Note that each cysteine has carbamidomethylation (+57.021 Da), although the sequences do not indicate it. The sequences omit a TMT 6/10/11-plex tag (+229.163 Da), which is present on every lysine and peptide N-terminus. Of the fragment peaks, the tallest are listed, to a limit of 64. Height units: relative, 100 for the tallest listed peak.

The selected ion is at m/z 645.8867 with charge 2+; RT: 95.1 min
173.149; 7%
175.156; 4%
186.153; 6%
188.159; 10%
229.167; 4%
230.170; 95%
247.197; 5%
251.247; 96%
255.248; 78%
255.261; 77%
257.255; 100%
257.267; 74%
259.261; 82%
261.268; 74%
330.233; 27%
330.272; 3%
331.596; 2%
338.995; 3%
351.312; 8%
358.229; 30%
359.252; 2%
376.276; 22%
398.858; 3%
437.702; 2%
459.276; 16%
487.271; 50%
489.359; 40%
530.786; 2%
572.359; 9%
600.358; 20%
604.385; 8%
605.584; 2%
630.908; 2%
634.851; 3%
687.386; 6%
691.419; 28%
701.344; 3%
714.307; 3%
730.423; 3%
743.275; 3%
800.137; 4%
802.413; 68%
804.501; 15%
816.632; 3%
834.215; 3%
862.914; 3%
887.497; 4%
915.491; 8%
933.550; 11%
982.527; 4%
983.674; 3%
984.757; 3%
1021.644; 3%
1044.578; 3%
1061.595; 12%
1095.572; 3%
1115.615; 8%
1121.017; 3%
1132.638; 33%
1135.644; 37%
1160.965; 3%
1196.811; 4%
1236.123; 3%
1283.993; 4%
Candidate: QELSDLK 98%
Formula: C51[13C]8H101N11[15N]2O18
Precursor mass error: -0.6 ppm
Intensity explained: 36%
Backbone bonds with an ion: 6 of 6
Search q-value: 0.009
Order not fixed by the main ion series: none
Peaks accounted for:
- 230.170: intact tag
- 330.233: a1
- 358.229: b1
- 359.252: y1-NH3
- 376.276: y1
- 459.276: a2
- 487.271: b2
- 489.359: y2
- 572.359: a3
- 600.358: b3
- 604.385: y3
- 687.386: b4
- 691.419: y4
- 802.413: b5
- 804.501: y5
- 887.497: a6
- 915.491: b6
- 933.550: y6

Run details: Sample species: Mytilus galloprovincialis. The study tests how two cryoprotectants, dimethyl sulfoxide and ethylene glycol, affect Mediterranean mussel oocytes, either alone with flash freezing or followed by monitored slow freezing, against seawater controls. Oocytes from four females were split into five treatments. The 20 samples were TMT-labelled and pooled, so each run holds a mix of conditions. The sample: material: oocytes; multiplexed conditions: seawater control, DMSO 1.5 M, ethylene glycol 1.5 M, each cryoprotectant with flash freezing or monitored slow freezing; fraction: 3. The enzyme used for digestion was trypsin. The instrument used was LTQ Orbitrap Elite.